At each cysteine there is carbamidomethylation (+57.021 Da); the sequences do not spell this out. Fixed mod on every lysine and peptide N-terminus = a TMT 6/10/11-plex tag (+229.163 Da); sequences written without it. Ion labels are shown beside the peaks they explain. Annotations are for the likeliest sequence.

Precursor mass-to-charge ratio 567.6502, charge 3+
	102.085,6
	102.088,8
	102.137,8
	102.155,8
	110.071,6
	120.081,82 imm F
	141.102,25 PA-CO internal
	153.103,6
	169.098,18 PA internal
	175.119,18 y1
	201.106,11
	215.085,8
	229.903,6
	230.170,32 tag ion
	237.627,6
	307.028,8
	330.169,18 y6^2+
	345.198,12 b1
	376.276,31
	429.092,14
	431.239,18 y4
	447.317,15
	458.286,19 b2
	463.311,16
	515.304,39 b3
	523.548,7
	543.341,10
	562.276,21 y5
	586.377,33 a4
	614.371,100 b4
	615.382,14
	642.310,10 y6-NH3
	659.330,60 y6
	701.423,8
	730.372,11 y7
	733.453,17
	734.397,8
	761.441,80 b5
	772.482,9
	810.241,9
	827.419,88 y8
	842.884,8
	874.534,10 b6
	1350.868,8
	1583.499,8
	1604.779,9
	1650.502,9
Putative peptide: DLGVFIPAPMAQGR
P(correct): 0.99
Close rivals: n/a
PTMs: only the fixed ones
Theoretical neutral mass: 1699.9283 Da
Mass error: +0.3 ppm
Share of listed intensity explained: 71%
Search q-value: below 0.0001
Neutral mass: 1699.929 Da
Stretches of unproven order: A11-G13

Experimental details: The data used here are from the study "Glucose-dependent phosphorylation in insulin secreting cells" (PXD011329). The analysed material came from Rattus norvegicus. The sample was digested using trypsin. The data come from LTQ Orbitrap Elite.